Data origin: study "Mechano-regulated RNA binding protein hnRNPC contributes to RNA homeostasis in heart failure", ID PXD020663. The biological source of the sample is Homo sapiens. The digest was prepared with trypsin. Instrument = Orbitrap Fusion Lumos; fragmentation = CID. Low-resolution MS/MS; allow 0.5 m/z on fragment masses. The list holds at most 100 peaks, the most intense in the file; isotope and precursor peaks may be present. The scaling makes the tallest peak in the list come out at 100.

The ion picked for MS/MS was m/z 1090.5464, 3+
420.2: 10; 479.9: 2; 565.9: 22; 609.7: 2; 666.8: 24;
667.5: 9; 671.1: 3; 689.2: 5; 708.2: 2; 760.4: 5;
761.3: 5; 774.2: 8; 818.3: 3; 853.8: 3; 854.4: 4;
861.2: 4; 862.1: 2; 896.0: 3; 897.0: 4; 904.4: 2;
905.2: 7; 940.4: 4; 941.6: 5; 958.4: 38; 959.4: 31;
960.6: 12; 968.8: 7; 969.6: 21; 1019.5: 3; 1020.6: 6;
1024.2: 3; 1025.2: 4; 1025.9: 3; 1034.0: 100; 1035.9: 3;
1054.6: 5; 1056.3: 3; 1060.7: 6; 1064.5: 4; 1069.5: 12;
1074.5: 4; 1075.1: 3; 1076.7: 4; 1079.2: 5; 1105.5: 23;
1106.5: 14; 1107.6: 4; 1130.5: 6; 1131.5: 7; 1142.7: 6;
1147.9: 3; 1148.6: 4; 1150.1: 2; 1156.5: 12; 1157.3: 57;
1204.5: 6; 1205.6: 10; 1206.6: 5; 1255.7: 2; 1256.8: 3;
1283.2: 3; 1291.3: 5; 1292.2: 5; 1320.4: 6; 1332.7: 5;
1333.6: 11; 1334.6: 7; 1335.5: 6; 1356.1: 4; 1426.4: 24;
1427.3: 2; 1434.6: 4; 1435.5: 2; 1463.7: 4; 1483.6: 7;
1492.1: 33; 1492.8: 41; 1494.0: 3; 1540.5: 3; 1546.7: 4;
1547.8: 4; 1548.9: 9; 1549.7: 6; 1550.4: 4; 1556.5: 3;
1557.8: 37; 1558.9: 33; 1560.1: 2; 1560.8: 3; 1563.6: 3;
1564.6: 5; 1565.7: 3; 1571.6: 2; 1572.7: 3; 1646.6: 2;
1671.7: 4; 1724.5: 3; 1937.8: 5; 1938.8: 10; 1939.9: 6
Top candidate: (tmtpro)-DLLNRVDSDTLC(cam)TEEVFPTAGAGTDLR (0.99)
Chemical formula: C132[13C]7H226N36[15N]2O50S
Calculated monoisotopic mass: 3268.6206 Da
Precursor error: -1.0 ppm
Share of listed intensity explained: 32%
Backbone bonds with an ion: 12 of 26
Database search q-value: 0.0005
Neutral mass: 3268.617 Da
Order taken from the database: L2-D7, S8-D9, T10-C12, T19-A20, G21-D25, L26-R27
Fragment assignments: 689.2 (y7), 958.4 (y10), 1105.5 (y11), 1204.5 (y12), 1333.6 (y13), 667.5 (y13²⁺), 1563.6 (y15), 1937.8 (y18), 969.6 (y18²⁺), 420.2 (b1), 1130.5 (b7), 565.9 (b7²⁺), 1332.7 (b9), 666.8 (b9²⁺), 904.4 (b13²⁺), 1156.5 (b17²⁺), 1205.6 (b18²⁺), 1291.3 (b20²⁺), 1492.1 (b25²⁺), 940.4 (y10-H2O), 774.2 (b11²⁺ or y15-NH3²⁺), 1106.5 (y11+i), 1334.6 (y13+i)